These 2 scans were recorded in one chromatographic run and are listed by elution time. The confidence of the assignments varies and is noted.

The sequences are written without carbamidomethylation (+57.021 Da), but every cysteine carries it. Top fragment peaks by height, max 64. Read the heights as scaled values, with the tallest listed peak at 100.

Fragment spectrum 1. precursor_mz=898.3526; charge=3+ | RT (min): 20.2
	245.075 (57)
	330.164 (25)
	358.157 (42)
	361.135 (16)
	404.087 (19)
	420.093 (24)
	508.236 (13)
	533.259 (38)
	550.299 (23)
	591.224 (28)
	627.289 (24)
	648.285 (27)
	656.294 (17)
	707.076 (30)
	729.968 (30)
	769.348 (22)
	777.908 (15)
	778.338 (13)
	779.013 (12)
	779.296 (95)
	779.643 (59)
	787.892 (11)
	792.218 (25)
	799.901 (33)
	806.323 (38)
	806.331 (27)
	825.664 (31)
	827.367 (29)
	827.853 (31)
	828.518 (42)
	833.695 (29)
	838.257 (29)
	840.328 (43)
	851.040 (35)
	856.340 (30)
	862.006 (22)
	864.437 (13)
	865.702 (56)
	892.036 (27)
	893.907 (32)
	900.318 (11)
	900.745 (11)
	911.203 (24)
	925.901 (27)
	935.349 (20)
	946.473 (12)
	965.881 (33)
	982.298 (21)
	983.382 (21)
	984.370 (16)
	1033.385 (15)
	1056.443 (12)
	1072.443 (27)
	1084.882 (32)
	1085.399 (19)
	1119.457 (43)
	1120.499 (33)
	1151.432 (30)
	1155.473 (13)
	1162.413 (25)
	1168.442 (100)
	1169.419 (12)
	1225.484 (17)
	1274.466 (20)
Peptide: EDLPAENGETKTEES[+79.9663]PAS[+79.9663]DEAGEK
Estimated confidence: 80%
Lower-ranked matches: EDLPAENGETKT[+79.9663]EES[+79.9663]PASDEAGEK (5%); something unlisted (15%)
The site of the modification is ambiguous.
Species: Homo sapiens
Assigned peaks (best match): 533.259 [y5] | 648.285 [y6] | 983.382 [y9] | 1168.442 [y21^2] | 779.296 [y21^3] | 245.075 [b2] | 358.157 [b3] | 769.348 [b7] | 1056.443 [b10] | 591.224 [y11-H3PO4^2] | 1119.457 [y21-H3PO4^2] | 508.236 [b5-H2O] | 330.164 [a3] | 865.702 [p-H3PO4^3]

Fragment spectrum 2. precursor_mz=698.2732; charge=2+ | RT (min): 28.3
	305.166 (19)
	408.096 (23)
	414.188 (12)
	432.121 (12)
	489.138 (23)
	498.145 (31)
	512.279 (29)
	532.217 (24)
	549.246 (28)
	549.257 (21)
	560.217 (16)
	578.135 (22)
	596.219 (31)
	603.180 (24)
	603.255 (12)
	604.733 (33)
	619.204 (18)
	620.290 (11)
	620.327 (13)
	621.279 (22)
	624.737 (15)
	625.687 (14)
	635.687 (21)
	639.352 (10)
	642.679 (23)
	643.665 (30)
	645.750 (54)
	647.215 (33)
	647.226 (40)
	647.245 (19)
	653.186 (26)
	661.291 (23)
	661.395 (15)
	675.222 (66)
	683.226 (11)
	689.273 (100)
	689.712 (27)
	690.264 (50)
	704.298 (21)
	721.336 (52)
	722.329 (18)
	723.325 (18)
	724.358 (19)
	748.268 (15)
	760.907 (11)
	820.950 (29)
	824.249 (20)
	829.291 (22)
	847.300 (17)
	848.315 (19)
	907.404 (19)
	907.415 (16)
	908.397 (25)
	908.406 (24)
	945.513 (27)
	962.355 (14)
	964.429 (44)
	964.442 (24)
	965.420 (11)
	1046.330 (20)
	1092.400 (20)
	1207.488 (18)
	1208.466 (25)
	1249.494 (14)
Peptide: STY[+79.9663]GWTANMER
Estimated confidence: 90%
Lower-ranked matches: none
Stretches of unproven order: S1-Y3, N8-M9, E10-R11
Assigned peaks: 549.246 [y4] | 620.290 [y5] | 721.336 [y6] | 907.404 [y7] | 964.429 [y8] | 432.121 [b3] | 489.138 [b4] | 675.222 [b5] | 847.300 [b7] | 1092.400 [b9] | 532.217 [y4-NH3] | 603.255 [y5-NH3] | 704.298 [y6-NH3] | 645.750 [y10-H2O^2] | 829.291 [b7-H2O] | 647.226 [a5] | 689.273 [p-H2O^2]

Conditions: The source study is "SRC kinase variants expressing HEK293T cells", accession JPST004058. Sample source (organism): Homo sapiens. Sample details: strain: HEK293T; material: cell lysate; extract: TiO2 phosphopeptide enrichment. Proteins were proteolysed with trypsin.